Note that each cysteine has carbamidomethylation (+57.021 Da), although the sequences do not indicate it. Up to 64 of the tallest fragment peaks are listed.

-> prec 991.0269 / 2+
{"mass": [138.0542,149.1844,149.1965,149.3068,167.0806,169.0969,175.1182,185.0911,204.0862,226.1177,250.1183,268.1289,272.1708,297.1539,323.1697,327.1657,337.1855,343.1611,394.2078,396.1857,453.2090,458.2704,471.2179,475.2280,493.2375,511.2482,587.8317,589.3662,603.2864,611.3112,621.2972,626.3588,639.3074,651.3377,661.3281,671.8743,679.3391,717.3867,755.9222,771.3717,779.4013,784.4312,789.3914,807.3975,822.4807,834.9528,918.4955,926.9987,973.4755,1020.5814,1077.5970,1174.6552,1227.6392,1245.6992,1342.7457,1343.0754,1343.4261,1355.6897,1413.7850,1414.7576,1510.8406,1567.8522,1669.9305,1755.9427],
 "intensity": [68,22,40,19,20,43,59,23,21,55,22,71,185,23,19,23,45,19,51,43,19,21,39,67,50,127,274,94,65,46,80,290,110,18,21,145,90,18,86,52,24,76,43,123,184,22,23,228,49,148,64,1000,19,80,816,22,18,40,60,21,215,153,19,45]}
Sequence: GAPSTGPAPAPGPTPVPASVPR
Conf.: high, 99%
PTMs: none
Monoisotopic mass: 1980.0429 Da
Precursor error: -1.8 ppm
Intensity explained: 84%
Measured neutral mass: 1980.039 Da
Residues whose order the peaks leave open: G1-A2, P13-T14, P15-V16, P17-A18, S19-V20
Fragment annotation: 167.0806 is int PS-H2O, 169.0969 is int AP, 175.1182 is y1, 185.0911 is int PS, 226.1177 is b3, 272.1708 is y2, 323.1697 is int GPAP, 327.1657 is int TGPA, 337.1855 is int PAPA, 343.1611 is int PSTG, 396.1857 is b5-H2O, 453.2090 is b6-H2O, 458.2704 is y4, 471.2179 is b6, 511.2482 is int PSTGPA, 587.8317 is y12++, 611.3112 is a8, 621.2972 is b8-H2O, 626.3588 is y6, 639.3074 is b8, 671.8743 is y14++, 755.9222 is y16++, 779.4013 is a10, 784.4312 is y17++, 789.3914 is b10-H2O, 807.3975 is b10, 822.4807 is y8, 834.9528 is y18++, 926.9987 is y20++, 1020.5814 is y10, 1077.5970 is y11, 1174.6552 is y12, 1245.6992 is y13, 1342.7457 is y14, 1355.6897 is b16, 1413.7850 is y15, 1510.8406 is y16, 1567.8522 is y17, 1755.9427 is y19

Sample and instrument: The origin of the sample is Mus musculus. Recorded for this sample: material: whole brain; genotype: wild type (Grb2 fl/fl control). The protein sample was treated with trypsin for digestion. Fragmentation: HCD; instrument: Q Exactive Plus.